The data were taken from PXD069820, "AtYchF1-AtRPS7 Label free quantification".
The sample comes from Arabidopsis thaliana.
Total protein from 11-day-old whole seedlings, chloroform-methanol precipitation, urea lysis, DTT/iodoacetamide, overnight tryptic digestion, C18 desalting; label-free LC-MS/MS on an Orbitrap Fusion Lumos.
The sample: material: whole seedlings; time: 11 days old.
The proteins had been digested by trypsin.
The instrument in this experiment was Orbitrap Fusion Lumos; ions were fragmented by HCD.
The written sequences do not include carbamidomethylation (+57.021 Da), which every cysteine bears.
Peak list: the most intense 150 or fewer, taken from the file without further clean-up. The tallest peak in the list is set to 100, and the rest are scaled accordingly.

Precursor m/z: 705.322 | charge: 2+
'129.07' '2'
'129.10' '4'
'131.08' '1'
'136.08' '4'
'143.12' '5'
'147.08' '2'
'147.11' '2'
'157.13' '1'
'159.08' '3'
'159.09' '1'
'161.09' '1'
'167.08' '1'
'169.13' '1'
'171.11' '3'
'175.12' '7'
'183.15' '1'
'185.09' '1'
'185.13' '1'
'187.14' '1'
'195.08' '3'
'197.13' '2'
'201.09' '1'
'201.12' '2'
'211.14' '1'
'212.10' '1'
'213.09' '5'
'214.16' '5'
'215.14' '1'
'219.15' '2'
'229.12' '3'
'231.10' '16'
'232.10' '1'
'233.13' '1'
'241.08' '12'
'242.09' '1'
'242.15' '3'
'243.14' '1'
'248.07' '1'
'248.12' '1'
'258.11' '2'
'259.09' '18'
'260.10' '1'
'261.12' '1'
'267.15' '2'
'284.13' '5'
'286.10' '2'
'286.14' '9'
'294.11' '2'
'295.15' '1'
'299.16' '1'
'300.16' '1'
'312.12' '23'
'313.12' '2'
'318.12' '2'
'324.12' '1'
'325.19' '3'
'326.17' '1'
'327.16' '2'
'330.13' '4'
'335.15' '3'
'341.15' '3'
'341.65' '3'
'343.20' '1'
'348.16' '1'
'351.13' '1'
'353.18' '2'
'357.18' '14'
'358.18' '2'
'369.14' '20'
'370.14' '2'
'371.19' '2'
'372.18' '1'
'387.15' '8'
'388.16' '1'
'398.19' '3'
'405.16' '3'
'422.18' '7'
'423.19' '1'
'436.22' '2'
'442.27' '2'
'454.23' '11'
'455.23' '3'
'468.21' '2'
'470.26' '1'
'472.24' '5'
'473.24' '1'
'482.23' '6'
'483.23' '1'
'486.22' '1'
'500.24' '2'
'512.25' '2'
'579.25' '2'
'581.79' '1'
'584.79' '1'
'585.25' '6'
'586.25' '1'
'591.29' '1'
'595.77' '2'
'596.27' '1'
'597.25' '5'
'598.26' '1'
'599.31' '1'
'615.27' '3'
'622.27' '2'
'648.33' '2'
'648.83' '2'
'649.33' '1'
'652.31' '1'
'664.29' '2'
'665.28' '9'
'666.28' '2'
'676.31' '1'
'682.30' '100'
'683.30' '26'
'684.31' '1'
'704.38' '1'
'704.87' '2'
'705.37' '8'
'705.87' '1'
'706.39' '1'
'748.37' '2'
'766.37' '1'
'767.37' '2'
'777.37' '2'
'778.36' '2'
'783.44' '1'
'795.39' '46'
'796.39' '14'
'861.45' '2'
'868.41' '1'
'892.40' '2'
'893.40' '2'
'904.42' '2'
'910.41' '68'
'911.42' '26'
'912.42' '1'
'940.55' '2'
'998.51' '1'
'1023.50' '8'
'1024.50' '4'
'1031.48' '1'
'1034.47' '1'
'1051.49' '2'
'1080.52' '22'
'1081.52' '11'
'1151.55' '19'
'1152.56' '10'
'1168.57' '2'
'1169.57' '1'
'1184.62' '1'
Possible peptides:
1. EEAGIDLPYSCR, 50%
2. EEAGLDLPYSCR, 50%
The sequence fits with Ile and with Leu.
Annotated peaks for the first candidate: 129.07 AG internal; 136.08 immonium Y; 143.12 GI-CO internal; 171.11 GI internal; 175.12 y(1); 183.15 LP-CO internal; 201.09 EA internal; 201.12 ID-CO internal; 211.14 LP internal; 229.12 ID internal; 231.10 a(2); 232.10 a(2) isotope; 233.13 PY-CO internal; 241.08 b(2)-H2O; 242.09 b(2)-H2O isotope; 242.15 AGI internal; 248.07 SC internal; 258.11 EAG internal; 259.09 b(2); 260.10 b(2) isotope; 261.12 PY internal; 286.14 GID internal; 312.12 b(3)-H2O; 313.12 b(3)-H2O isotope; 318.12 y(2)-NH3; 326.17 DLP internal; 330.13 b(3); 335.15 y(2); 348.16 PYS internal; 357.18 AGID internal; 358.18 AGID internal isotope; 369.14 b(4)-H2O; 370.14 b(4)-H2O isotope; 371.19 EAGI internal; 387.15 b(4); 388.16 b(4) isotope; 398.19 y(6)(2+); 405.16 y(3)-NH3; 422.18 y(3); 423.19 y(3) isotope; 472.24 a(5); 473.24 a(5) isotope; 482.23 b(5)-H2O; 483.23 b(5)-H2O isotope; 500.24 b(5); 512.25 y(8)(2+); 585.25 y(4); 586.25 y(4) isotope; 597.25 b(6)-H2O; 598.26 b(6)-H2O isotope; 615.27 b(6); 664.29 y(5)-H2O; 665.28 y(5)-NH3; 666.28 y(5)-NH3 isotope; 682.30 y(5); 683.30 y(5) isotope; 684.31 y(5) 2nd isotope; 777.37 y(6)-H2O; 778.36 y(6)-NH3; 795.39 y(6); 796.39 y(6) isotope; 892.40 y(7)-H2O; 910.41 y(7); 911.42 y(7) isotope; 912.42 y(7) 2nd isotope; 1023.50 y(8); 1024.50 y(8) isotope; 1080.52 y(9); 1081.52 y(9) isotope; 1151.55 y(10); 1152.56 y(10) isotope